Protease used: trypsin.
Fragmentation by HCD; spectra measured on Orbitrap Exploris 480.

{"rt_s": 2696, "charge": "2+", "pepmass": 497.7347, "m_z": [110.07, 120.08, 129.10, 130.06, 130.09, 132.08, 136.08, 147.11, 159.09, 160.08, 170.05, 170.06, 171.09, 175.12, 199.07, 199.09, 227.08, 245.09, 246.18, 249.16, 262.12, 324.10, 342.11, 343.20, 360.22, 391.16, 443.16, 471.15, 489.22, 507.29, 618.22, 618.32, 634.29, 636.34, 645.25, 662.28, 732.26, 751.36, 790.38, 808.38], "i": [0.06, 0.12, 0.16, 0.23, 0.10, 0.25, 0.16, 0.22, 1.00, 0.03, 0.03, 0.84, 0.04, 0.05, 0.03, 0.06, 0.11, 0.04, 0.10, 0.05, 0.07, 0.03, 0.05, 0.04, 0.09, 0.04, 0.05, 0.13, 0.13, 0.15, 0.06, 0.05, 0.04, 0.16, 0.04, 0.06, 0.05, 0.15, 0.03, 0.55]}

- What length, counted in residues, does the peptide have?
  Residues: 8.

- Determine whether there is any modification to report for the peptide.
  The answer is no.

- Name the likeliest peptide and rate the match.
  WGDEFNVK (99%)

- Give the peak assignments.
  y1 = 147.11, y2 = 246.18, y3 = 360.22, y4 = 507.29, y5 = 636.34, y6 = 751.36, y7 = 808.38, y1-H2O = 129.10, y1-NH3 = 130.09, y3-NH3 = 343.20, y5-H2O = 618.32, y7-H2O = 790.38, b6-NH3 = 732.26, parent-NH3^2+ = 489.22, internal FN = 262.12, internal EFN = 391.16, F immonium = 120.08, W immonium = 159.09